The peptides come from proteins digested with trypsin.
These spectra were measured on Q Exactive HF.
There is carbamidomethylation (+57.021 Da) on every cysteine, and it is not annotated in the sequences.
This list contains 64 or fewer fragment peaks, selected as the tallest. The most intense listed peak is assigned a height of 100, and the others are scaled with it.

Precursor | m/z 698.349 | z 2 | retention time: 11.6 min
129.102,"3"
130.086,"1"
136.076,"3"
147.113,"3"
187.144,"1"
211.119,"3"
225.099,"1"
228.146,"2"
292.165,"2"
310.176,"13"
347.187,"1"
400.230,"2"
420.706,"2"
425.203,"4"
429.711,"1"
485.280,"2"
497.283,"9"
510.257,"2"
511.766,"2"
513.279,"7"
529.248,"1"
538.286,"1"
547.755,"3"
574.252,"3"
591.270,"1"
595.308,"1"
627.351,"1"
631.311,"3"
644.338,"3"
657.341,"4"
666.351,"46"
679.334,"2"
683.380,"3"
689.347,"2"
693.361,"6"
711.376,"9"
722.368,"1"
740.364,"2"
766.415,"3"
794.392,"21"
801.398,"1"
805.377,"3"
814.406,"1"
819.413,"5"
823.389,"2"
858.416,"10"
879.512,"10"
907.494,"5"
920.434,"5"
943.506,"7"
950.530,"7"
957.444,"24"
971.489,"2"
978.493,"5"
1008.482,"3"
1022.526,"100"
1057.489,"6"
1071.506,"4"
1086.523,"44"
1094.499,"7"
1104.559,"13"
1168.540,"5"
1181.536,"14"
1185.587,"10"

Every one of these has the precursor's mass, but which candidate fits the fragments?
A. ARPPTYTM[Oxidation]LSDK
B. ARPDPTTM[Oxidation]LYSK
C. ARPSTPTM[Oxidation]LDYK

C
Number of matched b and y ions: 4 for A, 5 for B and 12 for C.

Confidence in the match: secure
Assignments:
- 129.10: y1-H2O
- 130.09: y1-NH3
- 136.08: immonium Y
- 147.11: y1
- 211.12: b2-NH3
- 228.15: b2
- 292.17: y2-H2O
- 310.18: y2
- 347.19: b7-H2O²⁺
- 420.71: b8-H2O²⁺
- 425.20: y3
- 429.71: b8²⁺
- 485.28: a5
- 513.28: b5
- 538.29: y4
- 574.25: int. PTM[Oxidation]LD
- 666.35: precursor-CH4SO²⁺
- 683.38: a7
- 689.35: precursor-H2O²⁺
- 693.36: b7-H2O
- 711.38: b7
- 722.37: y6-CH4SO
- 858.42: b8
- 907.49: b9-CH4SO
- 943.51: a9
- 971.49: b9
- 1022.53: b10-CH4SO
- 1071.51: y9
- 1086.52: b10
- 1104.56: y10-CH4SO
- 1185.59: b11-CH4SO